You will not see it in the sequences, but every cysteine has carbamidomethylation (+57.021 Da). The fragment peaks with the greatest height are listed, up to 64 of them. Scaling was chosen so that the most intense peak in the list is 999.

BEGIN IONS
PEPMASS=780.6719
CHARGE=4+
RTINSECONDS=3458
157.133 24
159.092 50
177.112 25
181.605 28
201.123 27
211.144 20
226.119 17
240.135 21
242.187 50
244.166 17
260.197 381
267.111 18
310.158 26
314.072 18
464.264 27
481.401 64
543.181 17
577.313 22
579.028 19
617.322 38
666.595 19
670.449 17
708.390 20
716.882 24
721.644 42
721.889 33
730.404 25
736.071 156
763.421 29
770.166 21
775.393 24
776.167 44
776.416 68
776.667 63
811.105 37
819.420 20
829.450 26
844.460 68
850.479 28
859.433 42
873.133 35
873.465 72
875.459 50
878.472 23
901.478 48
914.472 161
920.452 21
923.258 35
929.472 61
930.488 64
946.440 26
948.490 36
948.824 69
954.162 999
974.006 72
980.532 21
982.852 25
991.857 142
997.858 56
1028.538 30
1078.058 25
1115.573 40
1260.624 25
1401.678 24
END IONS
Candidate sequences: {"YGPPLRTEYRLIVENLSSRVSWQDLK": "good"}
Formula: C141H223N39O41
Matched intensity: 68%
Precursor neutral mass: 3118.658 Da
Residues the ladder does not order: Y1-E8, Y9-R10, V13-E14, L16-R19, V20-S21, Q23-D24
Peak assignments: 954.162 = b24 3+, 260.197 = y2, 914.472 = b8, 736.071 = y18 3+, 991.857 = b25 3+, 873.465 = b22 3+ iso1, 776.416 = precursor-NH3 4+, 844.460 = b14 2+, 776.667 = precursor-NH3 4+ iso1, 242.187 = y2-H2O, 159.092 = immonium W, 875.459 = y7, 901.478 = b15 2+, 776.167 = precursor-H2O 4+, 617.322 = b10 2+, 811.105 = b21 3+, 873.133 = b22 3+, 721.889 = b12-NH3 2+, 201.123 = internal-LS, 730.404 = b12 2+, 716.882 = y12 2+, 878.472 = y15-H2O 2+, 211.144 = internal-PL

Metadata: Organism(s): Drosophila melanogaster. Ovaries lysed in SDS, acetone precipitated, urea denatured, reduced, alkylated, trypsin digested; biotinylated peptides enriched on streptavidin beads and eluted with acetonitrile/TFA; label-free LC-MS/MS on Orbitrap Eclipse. Enzyme: trypsin. Fragment spectra were generated by HCD and measured on Orbitrap Eclipse.